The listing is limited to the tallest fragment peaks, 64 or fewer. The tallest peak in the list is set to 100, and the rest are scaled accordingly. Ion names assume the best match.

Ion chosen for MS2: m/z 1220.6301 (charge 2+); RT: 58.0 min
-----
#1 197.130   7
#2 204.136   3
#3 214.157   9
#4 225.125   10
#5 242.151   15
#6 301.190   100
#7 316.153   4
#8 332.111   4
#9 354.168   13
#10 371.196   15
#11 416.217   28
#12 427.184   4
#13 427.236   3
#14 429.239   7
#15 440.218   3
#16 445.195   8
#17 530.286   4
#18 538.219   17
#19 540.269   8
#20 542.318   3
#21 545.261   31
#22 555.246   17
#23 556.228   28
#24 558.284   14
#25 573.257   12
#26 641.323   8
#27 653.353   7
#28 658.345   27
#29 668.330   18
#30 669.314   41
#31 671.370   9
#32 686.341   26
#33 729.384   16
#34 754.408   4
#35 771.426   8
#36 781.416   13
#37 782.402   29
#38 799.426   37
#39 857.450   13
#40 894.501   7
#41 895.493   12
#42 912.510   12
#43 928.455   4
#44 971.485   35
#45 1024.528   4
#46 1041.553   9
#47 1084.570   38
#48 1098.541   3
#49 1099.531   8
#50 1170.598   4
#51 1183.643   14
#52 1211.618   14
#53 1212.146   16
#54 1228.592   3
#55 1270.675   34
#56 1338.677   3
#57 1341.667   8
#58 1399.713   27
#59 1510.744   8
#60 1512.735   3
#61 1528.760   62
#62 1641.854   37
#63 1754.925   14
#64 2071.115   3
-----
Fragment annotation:
204.136 → y2 +GK
301.190 → y3 +P
416.217 → y4 +D
545.261 → y5 +E
658.345 → y6 +I
729.384 → y7 +A
857.450 → y8 +Q
971.485 → y9 +N
1084.570 → y10 +L
1183.643 → y11 +V
1270.675 → y12 +S
1399.713 → y13 +E
1528.760 → y14 +E
1641.854 → y15 +I
1754.925 → y16 +L
242.151 → b2 +QL
371.196 → b3 +E
573.257 → b5 +SD
686.341 → b6 +L
799.426 → b7 +L
912.510 → b8 +I
1041.553 → b9 +E
1170.598 → b10 +E
641.323 → y6-NH3
1510.744 → y14-H2O
225.125 → b2-NH3
354.168 → b3-NH3
440.218 → b4-H2O
555.246 → b5-H2O
556.228 → b5-NH3
668.330 → b6-H2O
669.314 → b6-NH3
781.416 → b7-H2O
782.402 → b7-NH3
894.501 → b8-H2O
1024.528 → b9-NH3
1338.677 → b12-H2O
214.157 → a2
771.426 → a7
316.153 → int(SDL)
332.111 → int(ESD)
427.236 → int(LNQA)
429.239 → int(SDLL)
445.195 → int(LESD)
Best match: QLESDLLIEESVLNQAIEDPGK
Assignment confidence: very high
Calculated monoisotopic mass: 2439.2381 Da
Precursor error: +3.1 ppm
Measured neutral mass: 2439.246 Da

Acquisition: Sampled organism(s): Homo sapiens. Cleavage enzyme: trypsin. Fragmentation by HCD.